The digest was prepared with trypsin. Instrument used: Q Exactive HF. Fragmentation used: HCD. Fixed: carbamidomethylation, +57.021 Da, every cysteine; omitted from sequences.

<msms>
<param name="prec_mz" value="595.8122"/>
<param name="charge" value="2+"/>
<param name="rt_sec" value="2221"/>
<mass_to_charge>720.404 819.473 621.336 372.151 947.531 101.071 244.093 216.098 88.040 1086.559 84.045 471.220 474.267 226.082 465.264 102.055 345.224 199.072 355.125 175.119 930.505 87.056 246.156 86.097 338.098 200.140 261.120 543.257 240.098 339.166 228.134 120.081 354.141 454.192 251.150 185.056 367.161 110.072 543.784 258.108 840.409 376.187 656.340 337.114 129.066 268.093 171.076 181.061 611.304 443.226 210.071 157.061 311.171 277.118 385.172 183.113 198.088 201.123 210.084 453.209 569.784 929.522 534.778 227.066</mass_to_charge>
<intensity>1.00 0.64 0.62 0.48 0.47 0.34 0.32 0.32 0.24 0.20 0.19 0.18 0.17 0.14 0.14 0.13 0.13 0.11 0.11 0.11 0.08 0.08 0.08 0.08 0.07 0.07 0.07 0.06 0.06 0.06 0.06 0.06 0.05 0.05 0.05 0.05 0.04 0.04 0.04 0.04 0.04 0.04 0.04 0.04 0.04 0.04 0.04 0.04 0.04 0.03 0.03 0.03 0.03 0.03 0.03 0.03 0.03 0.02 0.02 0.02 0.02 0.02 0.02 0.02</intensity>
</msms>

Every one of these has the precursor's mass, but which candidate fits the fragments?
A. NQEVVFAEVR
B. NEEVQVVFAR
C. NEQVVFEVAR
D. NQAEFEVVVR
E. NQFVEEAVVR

Option C, NEQVVFEVAR. Matched b and y ions: 8 for A, 5 for B, 12 for C, 1 for D and 1 for E.

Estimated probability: 0.99
Peak identities:
84.05 E-H2O immonium
87.06 a1
101.07 Q immonium
102.06 E immonium
120.08 F immonium
175.12 y1
200.14 int. QV-CO
216.10 a2
226.08 b2-H2O
227.07 b2-NH3
228.13 int. QV
240.10 int. EQ-H2O
244.09 b2
246.16 y2
258.11 int. EQ
277.12 int. FE
311.17 y5 2+
345.22 y3
354.14 b3-H2O
355.13 b3-NH3
372.15 b3
376.19 int. VFE
443.23 a4
453.21 b4-H2O
454.19 b4-NH3
465.26 y8-H2O 2+
471.22 b4
474.27 y4
621.34 y5
720.40 y6
819.47 y7
929.52 y8-H2O
930.51 y8-NH3
947.53 y8
Further peaks fit a co-eluting peptide: HLYEIASETQSEFTK (3+, m/z 594.96): b2 251.15, b4 543.26, y5 611.30, b5 656.34, y7 840.41